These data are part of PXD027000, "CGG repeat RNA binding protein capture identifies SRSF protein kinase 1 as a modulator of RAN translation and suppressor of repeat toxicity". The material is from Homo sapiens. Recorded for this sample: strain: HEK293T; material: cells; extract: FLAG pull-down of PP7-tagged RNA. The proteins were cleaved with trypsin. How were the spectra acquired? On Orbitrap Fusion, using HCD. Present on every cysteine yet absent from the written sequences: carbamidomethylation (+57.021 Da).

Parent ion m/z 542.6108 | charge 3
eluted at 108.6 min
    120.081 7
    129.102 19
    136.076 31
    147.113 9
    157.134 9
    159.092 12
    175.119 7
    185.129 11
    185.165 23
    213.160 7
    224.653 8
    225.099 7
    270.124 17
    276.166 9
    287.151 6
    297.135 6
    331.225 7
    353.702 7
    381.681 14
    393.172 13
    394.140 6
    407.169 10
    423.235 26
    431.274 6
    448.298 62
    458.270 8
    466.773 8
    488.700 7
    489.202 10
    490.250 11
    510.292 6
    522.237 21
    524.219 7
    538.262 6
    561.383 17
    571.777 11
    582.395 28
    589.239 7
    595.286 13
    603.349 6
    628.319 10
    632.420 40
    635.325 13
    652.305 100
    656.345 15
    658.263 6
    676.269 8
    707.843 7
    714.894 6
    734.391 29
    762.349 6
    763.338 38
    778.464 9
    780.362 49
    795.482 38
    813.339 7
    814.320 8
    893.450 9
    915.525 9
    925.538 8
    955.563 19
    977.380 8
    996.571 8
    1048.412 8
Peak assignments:
136.076: immonium Y
159.092: immonium W
224.653: y4++
287.151: a2
297.135: b2-H2O
407.169: b6-H2O++
431.274: y4-NH3
448.298: y4
466.773: y8++
488.700: b7-H2O++
510.292: y9++
524.219: b8-H2O++
561.383: y5
589.239: b4-H2O
632.420: y6
656.345: y11++
676.269: b5-H2O
778.464: y7-NH3
795.482: y7
813.339: b6-H2O
814.320: b6-NH3
915.525: y8-NH3
977.380: b7-NH3
1048.412: b8-NH3
Matches:
1) QWYESHYALPLGR(+6.02) (0.99)
Modified residues: a heavy SILAC label on R13
Monoisotopic mass: 1624.8094 Da
Precursor mass error: +0.7 ppm
Intensity explained: 36%
Cleavages seen: 7 of 12
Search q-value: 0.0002
Protein match: Small ribosomal subunit protein eS8 (RPS8, P62241)
Residues: 111-123
Neutral mass: 1624.811 Da
Residues the ladder does not order: Q1-W2, Y3-E4, P10-R13